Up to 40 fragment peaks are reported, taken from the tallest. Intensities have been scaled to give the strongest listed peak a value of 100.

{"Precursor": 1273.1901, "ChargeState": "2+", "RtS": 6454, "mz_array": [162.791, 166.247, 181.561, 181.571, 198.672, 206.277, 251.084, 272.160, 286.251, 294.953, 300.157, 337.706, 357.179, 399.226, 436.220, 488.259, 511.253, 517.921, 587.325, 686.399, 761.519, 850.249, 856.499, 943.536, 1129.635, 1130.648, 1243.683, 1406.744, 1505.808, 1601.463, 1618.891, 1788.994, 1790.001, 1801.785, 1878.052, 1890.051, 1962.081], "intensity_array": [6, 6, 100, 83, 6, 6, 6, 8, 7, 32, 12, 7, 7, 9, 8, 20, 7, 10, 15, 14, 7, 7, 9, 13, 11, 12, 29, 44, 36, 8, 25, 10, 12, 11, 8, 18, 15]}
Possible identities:
- ADLVGEATK[+42.0106]LVYNSVSK[+42.0106]VVQANR, probability 90%
Calculated mass: 2544.3548 Da; Precursor error: +4.3 ppm; Bonds covered: 14 of 22; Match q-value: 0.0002; Protein match: Arginase (CAR1, P00812); Location: 92-114; Measured neutral mass: 2544.366 Da; Stretches of unproven order: A1-L3, G5-A7, S14-V15, Q20-R23
Ion assignments: 1406.744 [y12], 1505.808 [y13], 1243.683 [y11], 1618.891 [y14], 488.259 [y4], 1890.051 [y16], 587.325 [y5], 686.399 [y6], 943.536 [y8], 1790.001 [y15 isotope], 1130.648 [y10 isotope], 300.157 [b3], 1129.635 [y10], 1788.994 [y15], 399.226 [b4], 856.499 [y7], 272.160 [a3], 357.179 [internal VGEA]

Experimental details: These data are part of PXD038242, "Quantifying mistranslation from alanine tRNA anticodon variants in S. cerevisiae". The material is from Saccharomyces cerevisiae. Sample details: material: cells; medium: medium lacking leucine and uracil. Protein digestion was performed with trypsin. MS2 spectra: HCD, acquired on Orbitrap Eclipse.